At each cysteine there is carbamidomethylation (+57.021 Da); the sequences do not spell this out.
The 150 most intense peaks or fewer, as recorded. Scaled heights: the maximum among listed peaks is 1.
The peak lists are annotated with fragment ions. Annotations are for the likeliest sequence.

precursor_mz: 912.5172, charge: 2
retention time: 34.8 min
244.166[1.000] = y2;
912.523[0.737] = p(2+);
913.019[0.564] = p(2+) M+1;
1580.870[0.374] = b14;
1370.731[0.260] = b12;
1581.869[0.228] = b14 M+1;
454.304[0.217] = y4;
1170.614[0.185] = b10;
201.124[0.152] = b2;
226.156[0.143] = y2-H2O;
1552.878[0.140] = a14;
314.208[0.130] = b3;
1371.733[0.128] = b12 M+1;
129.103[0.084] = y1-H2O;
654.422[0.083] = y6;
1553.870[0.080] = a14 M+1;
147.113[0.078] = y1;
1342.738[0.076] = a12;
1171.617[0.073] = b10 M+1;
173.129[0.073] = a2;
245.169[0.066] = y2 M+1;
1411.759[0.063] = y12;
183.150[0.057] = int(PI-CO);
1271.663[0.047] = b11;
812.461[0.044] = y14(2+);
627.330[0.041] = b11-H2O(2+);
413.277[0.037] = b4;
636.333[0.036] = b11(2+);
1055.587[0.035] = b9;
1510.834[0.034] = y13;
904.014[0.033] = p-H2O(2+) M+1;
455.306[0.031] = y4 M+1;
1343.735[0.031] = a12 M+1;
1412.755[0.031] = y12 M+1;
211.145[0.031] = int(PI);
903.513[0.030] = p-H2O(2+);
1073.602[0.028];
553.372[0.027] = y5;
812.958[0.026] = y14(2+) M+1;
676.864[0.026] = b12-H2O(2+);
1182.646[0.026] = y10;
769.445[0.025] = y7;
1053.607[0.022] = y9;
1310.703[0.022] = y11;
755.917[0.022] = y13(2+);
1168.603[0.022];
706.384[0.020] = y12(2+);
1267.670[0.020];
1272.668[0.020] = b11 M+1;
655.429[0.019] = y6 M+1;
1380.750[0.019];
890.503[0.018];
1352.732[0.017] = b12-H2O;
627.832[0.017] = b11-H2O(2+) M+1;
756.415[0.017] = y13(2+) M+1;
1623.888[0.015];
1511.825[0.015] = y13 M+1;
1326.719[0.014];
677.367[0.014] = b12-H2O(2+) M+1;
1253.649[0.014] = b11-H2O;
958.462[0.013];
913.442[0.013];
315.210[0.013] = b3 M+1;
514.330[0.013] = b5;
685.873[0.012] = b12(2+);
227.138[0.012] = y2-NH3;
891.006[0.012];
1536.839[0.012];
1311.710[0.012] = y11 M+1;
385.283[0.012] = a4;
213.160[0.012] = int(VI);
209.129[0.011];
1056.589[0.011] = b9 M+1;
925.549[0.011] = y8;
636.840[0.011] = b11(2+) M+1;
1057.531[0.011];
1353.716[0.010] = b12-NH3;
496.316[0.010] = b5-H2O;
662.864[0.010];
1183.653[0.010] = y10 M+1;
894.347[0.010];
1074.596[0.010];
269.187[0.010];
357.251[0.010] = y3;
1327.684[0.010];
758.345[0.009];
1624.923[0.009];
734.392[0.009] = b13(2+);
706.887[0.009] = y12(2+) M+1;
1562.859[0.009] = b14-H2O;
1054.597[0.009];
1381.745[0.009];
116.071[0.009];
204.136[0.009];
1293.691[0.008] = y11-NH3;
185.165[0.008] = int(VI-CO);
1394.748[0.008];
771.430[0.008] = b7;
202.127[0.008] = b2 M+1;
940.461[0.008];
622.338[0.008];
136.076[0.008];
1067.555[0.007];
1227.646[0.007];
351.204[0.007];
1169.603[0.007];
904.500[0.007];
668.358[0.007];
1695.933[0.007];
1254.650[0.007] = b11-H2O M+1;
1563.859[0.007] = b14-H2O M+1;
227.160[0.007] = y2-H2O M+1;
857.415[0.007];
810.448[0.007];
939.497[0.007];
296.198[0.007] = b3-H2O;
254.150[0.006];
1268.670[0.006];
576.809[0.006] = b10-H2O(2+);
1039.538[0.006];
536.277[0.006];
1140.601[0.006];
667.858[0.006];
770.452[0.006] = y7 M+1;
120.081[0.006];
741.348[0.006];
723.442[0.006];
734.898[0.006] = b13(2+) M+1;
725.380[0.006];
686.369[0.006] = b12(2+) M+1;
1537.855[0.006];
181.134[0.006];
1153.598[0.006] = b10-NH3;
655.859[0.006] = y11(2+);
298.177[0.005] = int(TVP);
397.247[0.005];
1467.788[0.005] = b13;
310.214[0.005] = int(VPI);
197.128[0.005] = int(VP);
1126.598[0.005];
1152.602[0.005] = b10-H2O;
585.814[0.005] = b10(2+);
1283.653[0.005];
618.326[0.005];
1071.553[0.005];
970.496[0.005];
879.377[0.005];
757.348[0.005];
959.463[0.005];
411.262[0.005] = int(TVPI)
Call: TVIVTQEQRDTVPIPK (very high, 99%)
Chemical formula: C80H138N22O26
Calculated mass: 1823.0153 Da
Backbone bonds with an ion: 14 of 15
Protein match: Phosphoenolpyruvate carboxykinase, cytosolic [GTP] (PCK1, P35558)
Location: 92-107
Neutral mass: 1823.020 Da
Residues whose order the peaks leave open: T1-V2

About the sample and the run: Taxonomy: Homo sapiens. enzyme=trypsin. Precursors were fragmented using HCD; instrument: Q Exactive.